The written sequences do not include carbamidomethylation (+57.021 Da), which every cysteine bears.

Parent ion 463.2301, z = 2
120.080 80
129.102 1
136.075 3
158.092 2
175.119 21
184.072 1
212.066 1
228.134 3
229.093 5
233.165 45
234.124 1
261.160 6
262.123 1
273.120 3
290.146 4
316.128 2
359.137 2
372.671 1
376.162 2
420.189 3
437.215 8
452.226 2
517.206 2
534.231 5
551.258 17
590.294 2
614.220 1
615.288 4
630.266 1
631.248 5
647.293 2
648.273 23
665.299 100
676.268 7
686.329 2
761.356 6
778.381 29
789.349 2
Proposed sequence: FLNNFDR (99%)
Molecular formula: C42H60N12O12 | Calculated mass: 924.4454 Da | Mass error: +0.3 ppm | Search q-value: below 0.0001 | Measured neutral mass: 924.446 Da | Order not fixed by the main ion series: none
Fragment assignments: 175.119 (y1), 290.146 (y2), 437.215 (y3), 551.258 (y4), 665.299 (y5), 778.381 (y6), 261.160 (b2), 158.092 (y1-NH3), 273.120 (y2-NH3), 420.189 (y3-NH3), 534.231 (y4-NH3), 647.293 (y5-H2O), 648.273 (y5-NH3), 761.356 (y6-NH3), 233.165 (a2), 228.134 (LN internal), 229.093 (NN internal), 376.162 (NNF internal), 120.080 (immonium F)

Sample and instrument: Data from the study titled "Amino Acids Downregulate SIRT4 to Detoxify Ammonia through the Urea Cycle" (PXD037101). The sample was taken from Mus musculus. Proteins were proteolysed with trypsin. Spectra from Orbitrap Fusion Lumos, fragmentation method HCD.